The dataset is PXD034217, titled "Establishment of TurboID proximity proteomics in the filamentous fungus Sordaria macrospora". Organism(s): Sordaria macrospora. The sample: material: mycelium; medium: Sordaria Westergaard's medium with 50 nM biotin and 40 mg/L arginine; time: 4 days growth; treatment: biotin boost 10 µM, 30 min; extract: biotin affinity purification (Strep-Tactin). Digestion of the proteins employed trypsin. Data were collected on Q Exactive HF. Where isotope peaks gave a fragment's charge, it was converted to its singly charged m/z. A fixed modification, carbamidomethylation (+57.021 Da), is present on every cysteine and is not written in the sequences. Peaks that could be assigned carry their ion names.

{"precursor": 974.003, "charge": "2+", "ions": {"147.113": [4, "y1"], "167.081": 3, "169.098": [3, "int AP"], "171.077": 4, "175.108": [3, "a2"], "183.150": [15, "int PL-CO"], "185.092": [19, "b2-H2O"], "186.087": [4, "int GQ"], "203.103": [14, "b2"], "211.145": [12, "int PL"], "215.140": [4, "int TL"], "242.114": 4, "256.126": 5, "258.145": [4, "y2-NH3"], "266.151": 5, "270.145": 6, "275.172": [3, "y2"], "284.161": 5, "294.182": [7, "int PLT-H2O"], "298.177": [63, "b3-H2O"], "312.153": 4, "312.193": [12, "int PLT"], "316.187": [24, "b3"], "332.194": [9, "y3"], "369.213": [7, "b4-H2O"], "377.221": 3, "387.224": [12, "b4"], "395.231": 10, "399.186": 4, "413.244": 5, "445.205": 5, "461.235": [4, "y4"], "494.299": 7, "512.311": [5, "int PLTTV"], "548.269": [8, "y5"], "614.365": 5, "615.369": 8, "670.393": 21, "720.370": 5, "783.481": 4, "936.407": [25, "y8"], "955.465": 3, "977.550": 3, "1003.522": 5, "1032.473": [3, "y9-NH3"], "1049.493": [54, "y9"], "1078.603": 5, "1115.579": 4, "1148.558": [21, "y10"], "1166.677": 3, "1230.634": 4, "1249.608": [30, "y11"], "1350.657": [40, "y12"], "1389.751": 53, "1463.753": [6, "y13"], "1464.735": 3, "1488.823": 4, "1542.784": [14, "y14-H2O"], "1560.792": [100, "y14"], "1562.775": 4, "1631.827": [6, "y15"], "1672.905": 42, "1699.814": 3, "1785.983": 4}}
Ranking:
1. TTLAPLTTVID[Dehydrated]QYSEGQK [probable, 85%]
Modified residues: dehydration on D11; Formula: C86H139N21O30; Intensity explained: 68%; Cleavages seen: 14 of 17; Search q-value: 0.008; Measured neutral mass: 1945.991 Da